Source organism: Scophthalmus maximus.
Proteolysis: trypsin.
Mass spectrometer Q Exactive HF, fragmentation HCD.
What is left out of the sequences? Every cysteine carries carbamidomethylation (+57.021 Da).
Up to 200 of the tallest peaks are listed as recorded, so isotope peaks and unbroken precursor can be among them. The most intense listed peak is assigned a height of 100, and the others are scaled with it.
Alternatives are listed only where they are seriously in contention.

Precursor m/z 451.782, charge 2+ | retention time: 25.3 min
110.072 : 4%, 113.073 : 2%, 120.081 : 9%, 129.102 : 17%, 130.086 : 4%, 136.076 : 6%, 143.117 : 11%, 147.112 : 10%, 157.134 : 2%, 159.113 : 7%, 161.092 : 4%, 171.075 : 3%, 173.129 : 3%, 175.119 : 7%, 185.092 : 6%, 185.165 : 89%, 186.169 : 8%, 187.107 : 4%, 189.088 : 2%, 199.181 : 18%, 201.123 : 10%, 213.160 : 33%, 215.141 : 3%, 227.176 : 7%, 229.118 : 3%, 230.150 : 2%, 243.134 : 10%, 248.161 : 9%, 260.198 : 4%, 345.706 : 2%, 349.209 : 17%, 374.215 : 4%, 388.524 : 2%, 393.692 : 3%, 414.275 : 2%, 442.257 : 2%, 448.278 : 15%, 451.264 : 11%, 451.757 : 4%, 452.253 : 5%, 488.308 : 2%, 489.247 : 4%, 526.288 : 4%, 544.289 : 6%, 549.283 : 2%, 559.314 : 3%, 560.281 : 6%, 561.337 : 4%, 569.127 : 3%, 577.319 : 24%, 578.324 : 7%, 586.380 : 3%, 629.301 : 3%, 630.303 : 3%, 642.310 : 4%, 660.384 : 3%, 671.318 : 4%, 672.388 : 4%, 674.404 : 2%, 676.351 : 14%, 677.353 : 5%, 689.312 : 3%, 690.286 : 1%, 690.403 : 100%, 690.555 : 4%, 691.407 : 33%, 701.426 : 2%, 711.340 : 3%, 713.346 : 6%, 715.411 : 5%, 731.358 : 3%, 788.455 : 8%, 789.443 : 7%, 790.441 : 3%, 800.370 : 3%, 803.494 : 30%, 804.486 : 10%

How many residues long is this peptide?
Peptide length = 8 residues.

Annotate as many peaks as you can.
y1-H2O+ 129.102
y1-NH3+ 130.086
y1+ 147.112
int VT-CO 173.129
a2+ 185.165
a2+ isotope 186.169
int LL-CO 199.181
int VT 201.123
b2+ 213.160
int LE-CO 215.141
int LL 227.176
int EV 229.118
y2-H2O+ 230.150
int LE 243.134
y2+ 248.161
y6++ 345.706
y3+ 349.209
y4+ 448.278
y5-H2O+ 559.314
y5+ 577.319
y5+ isotope 578.324
y6-H2O+ 672.388
y6+ 690.403
y6+ isotope 691.407
y7+ 803.494

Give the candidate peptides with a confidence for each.
VLLEVTTK 99%

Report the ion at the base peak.
Assignment for m/z 690.403: y6+, i.e. the last 6 residues (LEVTTK), charge 1+.

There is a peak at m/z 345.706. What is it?
m/z 345.706 is labelled y6++, which refers to the last 6 residues (LEVTTK), charge 2+.